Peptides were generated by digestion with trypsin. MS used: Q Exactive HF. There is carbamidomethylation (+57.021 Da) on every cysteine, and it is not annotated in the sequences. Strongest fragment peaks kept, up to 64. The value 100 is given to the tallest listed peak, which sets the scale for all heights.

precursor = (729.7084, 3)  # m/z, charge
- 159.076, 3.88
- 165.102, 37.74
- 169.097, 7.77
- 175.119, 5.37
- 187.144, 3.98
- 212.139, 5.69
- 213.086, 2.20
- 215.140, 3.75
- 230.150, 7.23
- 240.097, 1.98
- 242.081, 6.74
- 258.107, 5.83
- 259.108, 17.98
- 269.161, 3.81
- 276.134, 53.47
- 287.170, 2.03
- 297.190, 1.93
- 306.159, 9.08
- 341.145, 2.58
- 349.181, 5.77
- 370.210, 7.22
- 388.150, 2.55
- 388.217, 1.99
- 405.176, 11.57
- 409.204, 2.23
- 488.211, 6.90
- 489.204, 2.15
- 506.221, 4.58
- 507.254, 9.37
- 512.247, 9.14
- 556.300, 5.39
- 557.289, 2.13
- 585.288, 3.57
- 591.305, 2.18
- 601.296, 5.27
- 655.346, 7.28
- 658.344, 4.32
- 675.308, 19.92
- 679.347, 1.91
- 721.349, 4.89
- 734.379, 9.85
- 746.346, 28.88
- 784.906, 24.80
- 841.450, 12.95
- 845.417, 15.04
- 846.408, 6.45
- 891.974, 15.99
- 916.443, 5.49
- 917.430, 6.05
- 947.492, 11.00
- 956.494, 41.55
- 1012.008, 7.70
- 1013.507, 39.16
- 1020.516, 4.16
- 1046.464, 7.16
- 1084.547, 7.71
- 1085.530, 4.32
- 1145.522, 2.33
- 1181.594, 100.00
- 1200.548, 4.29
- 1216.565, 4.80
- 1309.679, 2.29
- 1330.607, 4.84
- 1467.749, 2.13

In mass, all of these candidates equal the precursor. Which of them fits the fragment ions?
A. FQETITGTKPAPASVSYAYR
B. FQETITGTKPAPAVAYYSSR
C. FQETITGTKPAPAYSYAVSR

Selected: B, FQETITGTKPAPAVAYYSSR.

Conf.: confident
Assignments: 175.119 -> y1 +R; 349.181 -> y3 +SS; 512.247 -> y4 +Y; 675.308 -> y5 +Y; 746.346 -> y6 +A; 845.417 -> y7 +V; 916.443 -> y8 +A; 1013.507 -> y9 +P; 507.254 -> y9++; 1084.547 -> y10 +A; 1181.594 -> y11 +P; 591.305 -> y11++; 1309.679 -> y12 +K; 655.346 -> y12++; 1467.749 -> y14 +GT; 734.379 -> y14++; 784.906 -> y15++ +T; 841.450 -> y16++ +I; 891.974 -> y17++ +T; 956.494 -> y18++ +E; 1020.516 -> y19++ +Q; 276.134 -> b2 +FQ; 405.176 -> b3 +E; 506.221 -> b4 +T; 947.492 -> y18-H2O++; 1012.008 -> y19-NH3++; 259.108 -> b2-NH3; 388.150 -> b3-NH3; 488.211 -> b4-H2O; 489.204 -> b4-NH3; 601.296 -> b5-H2O; 159.076 -> internal-TG; 169.097 -> internal-PA; 187.144 -> internal-TI-CO; 212.139 -> internal-TK-H2O; 215.140 -> internal-TI; 230.150 -> internal-TK; 240.097 -> internal-QE-H2O; 258.107 -> internal-QE; 269.161 -> internal-GTK-H2O; 287.170 -> internal-GTK; 297.190 -> internal-KPA; 388.217 -> internal-TGTK